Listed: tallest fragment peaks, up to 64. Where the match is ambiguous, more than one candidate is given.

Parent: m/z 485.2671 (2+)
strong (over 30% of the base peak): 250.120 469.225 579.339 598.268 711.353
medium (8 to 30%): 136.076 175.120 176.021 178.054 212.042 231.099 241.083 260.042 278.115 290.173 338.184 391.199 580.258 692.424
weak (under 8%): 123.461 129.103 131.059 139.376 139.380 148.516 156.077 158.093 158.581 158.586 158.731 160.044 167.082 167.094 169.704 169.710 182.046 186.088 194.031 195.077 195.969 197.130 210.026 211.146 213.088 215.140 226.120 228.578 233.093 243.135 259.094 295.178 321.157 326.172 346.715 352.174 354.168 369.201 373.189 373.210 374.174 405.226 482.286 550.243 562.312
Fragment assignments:
136.08,Y immonium
158.09,y1-NH3
175.12,y1
211.15,int(LP)
250.12,a2
278.12,b2
290.17,y4^2
346.72,y5^2
352.17,y2-NH3
369.20,y2
373.19,b3-H2O
374.17,b3-NH3
391.20,b3
405.23,int(PIH[Carbamidomethyl])
482.29,y3
562.31,y4-NH3
579.34,y4
692.42,y5
Peptide candidates: {"NYLPIH[Carbamidomethyl]R": 0.90}
Mods: carbamidomethylation on H6
Molecular formula: C44H68N14O11
Calculated mass: 968.5192 Da
Bond coverage: 5 of 6
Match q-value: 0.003
Protein's organism: Kuenenia stuttgartiensis
Measured neutral mass: 968.520 Da
Residues whose order the peaks leave open: N1-Y2

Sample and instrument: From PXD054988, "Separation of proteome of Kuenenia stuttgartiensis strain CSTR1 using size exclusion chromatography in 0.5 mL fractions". Material from Candidatus Kuenenia stuttgartensis was analysed. Experimental condition: run type: fraction series; strain: CSTR1; material: cell extract; extract: size exclusion fraction F18 (0.5 mL); fraction: F18. Peptides were generated by digestion with trypsin. For these measurements the instrument was Orbitrap Fusion and fragmentation was done by HCD.